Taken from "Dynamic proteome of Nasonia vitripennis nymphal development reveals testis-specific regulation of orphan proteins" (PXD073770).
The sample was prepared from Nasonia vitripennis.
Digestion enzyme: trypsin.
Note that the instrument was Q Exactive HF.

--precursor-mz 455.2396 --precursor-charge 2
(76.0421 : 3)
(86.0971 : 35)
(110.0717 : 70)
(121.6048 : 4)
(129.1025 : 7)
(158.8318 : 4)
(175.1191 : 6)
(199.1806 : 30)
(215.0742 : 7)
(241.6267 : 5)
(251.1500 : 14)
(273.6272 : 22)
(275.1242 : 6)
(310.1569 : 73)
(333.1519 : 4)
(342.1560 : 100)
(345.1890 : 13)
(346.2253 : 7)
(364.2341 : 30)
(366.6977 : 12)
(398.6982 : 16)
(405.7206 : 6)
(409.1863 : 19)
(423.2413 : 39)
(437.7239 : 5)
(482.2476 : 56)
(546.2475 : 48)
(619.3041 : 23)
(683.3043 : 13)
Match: LLHHSM[+15.9949]R
Match probability: 99%
Close rivals: nothing close
Theoretical neutral mass: 908.4651 Da
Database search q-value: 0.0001
Order not shown by the fragments: S5-M6
Fragment assignments:
- 342.1560: y5++
- 310.1569: y5-CH4SO++
- 110.0717: Imm-H
- 482.2476: y4-CH4SO
- 546.2475: y4
- 423.2413: prec-CH4SO++
- 86.0971: Imm-L/I
- 364.2341: b3
- 199.1806: a2
- 619.3041: y5-CH4SO
- 273.6272: y4++
- 409.1863: y3
- 398.6982: y6++
- 251.1500: b4++
- 345.1890: y3-CH4SO
- 683.3043: y5
- 366.6977: y6-CH4SO++
- 346.2253: b3-H2O
- 175.1191: y1
- 275.1242: int HH
- 241.6267: y4-CH4SO++
- 333.1519: y5-H2O++